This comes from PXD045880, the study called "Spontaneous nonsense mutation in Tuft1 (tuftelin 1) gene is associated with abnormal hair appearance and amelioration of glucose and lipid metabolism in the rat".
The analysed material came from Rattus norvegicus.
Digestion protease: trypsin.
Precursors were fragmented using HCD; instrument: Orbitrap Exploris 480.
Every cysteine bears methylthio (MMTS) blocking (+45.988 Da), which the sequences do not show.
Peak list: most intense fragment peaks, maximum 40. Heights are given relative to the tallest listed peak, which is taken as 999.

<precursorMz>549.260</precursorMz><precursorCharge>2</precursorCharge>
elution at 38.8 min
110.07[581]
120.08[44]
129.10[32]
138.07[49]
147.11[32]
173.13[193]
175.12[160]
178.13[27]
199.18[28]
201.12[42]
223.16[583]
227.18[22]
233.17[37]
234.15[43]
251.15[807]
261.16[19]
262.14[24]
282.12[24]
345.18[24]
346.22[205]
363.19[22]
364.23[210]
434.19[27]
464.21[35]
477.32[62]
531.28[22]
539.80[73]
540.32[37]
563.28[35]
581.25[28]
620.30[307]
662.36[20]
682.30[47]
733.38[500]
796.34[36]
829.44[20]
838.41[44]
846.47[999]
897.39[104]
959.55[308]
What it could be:
- SLTNTFGDDK 90%
PTMs: none
Molecular formula: C46H72N12O19
Monoisotopic mass: 1096.5037 Da
Cleavages seen: 7 of 9
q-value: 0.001
Protein match: DIS3-like exonuclease 2 (Dis3l2, A0A0G2K6W6)
Precursor neutral mass: 1096.505 Da
Peak assignments: 120.08 [Imm-F], 129.10 [y1-H2O], 147.11 [y1], 173.13 [a2], 201.12 [b2], 262.14 [y2], 434.19 [y4], 581.25 [y5], 682.30 [y6], 796.34 [y7], 897.39 [y8]